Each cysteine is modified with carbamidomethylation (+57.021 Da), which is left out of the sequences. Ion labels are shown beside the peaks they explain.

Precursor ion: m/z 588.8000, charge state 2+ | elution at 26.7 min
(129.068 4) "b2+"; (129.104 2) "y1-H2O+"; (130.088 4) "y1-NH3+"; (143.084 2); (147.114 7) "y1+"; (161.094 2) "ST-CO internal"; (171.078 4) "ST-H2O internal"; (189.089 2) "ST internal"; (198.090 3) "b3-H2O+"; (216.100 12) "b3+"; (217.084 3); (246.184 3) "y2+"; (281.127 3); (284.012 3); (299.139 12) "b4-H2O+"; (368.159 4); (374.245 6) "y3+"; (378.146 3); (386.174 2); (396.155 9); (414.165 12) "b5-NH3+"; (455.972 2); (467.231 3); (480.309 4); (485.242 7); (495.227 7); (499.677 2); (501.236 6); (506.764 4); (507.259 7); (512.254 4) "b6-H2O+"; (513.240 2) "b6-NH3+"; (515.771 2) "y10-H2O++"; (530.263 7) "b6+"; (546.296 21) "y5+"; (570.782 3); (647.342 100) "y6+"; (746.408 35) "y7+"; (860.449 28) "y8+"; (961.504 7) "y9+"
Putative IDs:
#1 AGSTNVTGDQVK (prob. 0.99)
Modifications: none | Theoretical neutral mass: 1175.5782 Da | Precursor mass error: +6.1 ppm | Intensity explained: 79% | From protein: Fructose-1,6-bisphosphatase 1 (FBP1, P09467) | Protein positions: 61-72 | Protein's organism: Homo sapiens

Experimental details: In terms of species, the sample is from Homo sapiens. Fragmentation method: HCD.